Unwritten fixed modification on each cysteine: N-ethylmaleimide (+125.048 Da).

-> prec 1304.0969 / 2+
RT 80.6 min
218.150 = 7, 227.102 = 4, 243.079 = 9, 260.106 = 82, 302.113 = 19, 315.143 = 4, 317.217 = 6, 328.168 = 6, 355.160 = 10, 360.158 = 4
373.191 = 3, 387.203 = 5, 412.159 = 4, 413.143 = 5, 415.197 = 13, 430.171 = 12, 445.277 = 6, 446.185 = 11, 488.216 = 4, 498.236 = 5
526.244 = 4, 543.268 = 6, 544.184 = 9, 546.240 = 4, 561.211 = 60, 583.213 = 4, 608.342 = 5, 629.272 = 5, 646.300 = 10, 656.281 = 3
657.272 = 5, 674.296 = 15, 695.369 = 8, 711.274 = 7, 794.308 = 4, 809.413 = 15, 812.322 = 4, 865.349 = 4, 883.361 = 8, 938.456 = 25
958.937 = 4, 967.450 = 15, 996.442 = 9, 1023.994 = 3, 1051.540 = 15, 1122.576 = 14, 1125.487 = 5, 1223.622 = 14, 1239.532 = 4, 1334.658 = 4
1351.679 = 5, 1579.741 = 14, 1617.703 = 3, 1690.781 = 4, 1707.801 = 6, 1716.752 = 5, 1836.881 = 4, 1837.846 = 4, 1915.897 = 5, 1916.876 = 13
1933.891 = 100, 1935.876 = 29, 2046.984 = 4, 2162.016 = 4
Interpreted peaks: y2 +AK 218.150; y3 +V 317.217; y4 +Q 445.277; y5 +Y 608.342; y6 +S 695.369; y7 +N 809.413; y8 +E 938.456; y9 +I 1051.540; y10 +A 1122.576; y11 +T 1223.622; y12 +Q 1351.679; y13 +C 1579.741; y14 +Q 1707.801; y16 +PE 1933.891; y16^2 967.450; y17 +I 2046.984; y17^2 1023.994; y18 +D 2162.016; b2 +MQ 260.106; b3 +W 446.185; b4 +D 561.211; b5 +I 674.296; y12-NH3 1334.658; y14-NH3 1690.781; y16-H2O 1915.897; y16-NH3 1916.876; y16-NH3^2 958.937; b2-NH3 243.079; b4-NH3 544.184; b5-H2O 656.281; b5-NH3 657.272; b7-NH3 883.361; a5 646.300; int PE 227.102; int WD 302.113; int QW 315.143; int PEQ 355.160; int WDI 415.197; int QWD 430.171; int PEQC 583.213; int PEQCQ 711.274; int PEQCQT 812.322
Shortlist: {"MQWDIPEQCQTAIENSYQVAK": "high, 99%"}
Mods: only the fixed ones; Molecular formula: C113H171N29O38S2; Monoisotopic mass: 2606.1781 Da; Mass error: +0.4 ppm; Bonds covered: 17 of 20; Taxon: Rattus norvegicus; Precursor neutral mass: 2606.179 Da

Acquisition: Material from Rattus norvegicus was analysed. Protein cleavage by trypsin. What were the spectra measured on? Q Exactive HF.